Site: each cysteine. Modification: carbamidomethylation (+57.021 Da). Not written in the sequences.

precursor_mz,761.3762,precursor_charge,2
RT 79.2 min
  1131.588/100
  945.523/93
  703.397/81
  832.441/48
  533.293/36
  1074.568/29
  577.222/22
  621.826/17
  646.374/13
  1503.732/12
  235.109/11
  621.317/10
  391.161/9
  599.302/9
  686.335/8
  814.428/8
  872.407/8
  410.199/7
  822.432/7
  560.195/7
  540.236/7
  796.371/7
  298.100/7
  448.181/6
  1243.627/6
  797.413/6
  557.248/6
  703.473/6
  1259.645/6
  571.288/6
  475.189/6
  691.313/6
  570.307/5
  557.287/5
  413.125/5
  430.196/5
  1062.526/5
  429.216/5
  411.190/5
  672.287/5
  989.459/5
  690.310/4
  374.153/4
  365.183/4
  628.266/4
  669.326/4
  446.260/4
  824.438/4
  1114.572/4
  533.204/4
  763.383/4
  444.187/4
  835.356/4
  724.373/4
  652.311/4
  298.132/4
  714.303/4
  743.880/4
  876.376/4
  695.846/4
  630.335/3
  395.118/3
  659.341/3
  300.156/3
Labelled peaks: 446.26: y4 | 533.29: y5 +S | 646.37: y6 +L | 703.40: y7 +G | 832.44: y8 +E | 945.52: y9 +L | 1074.57: y10 +E | 1131.59: y11 +G | 1259.65: y12 +Q | 391.16: b3 +DFQ | 448.18: b4 +G | 577.22: b5 +E | 690.31: b6 +L | 876.38: b8 +EG | 989.46: b9 +L | 814.43: y8-H2O | 557.29: y11-H2O++ | 621.32: y12-H2O++ | 560.20: b5-NH3 | 235.11: a2 | 300.16: int GEL
Best hit: DFQGELEGLSADIK 0.99
Mods: none | Explained intensity: 68% | Bonds covered: 9 of 13 | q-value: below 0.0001 | Neutral mass: 1520.738 Da | Residues the ladder does not order: D1-F2, A11-K14

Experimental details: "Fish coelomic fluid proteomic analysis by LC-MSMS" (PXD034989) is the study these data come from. Proteins were proteolysed with trypsin. What were the spectra measured on? timsTOF Pro.